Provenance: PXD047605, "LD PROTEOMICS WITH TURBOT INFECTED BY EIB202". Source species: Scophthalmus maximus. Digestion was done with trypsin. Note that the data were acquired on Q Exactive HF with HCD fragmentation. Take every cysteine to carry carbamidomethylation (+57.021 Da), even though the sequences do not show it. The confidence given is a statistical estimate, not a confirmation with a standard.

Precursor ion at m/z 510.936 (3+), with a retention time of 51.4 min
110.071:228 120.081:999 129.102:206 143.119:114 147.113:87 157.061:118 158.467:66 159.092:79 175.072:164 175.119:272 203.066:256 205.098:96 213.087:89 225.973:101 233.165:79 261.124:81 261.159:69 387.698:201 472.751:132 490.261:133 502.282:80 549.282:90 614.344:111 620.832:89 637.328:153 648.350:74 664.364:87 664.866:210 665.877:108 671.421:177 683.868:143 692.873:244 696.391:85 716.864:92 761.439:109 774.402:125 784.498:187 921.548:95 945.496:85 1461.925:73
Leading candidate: SDTGLLGIHFVTDR [99%]
Mods: none
Monoisotopic mass: 1529.7838 Da
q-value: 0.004
Order not shown by the fragments: S1-D2, G4-L6, G7-I8, V11-D13
What each peak is: {"120.08": "imm F", "175.12": "y1+", "203.07": "b2+", "110.07": "imm H", "664.87": "y12++", "387.70": "y6++", "175.07": "a2+", "637.33": "y5+", "490.26": "y4+", "472.75": "y8++", "614.34": "y11++"}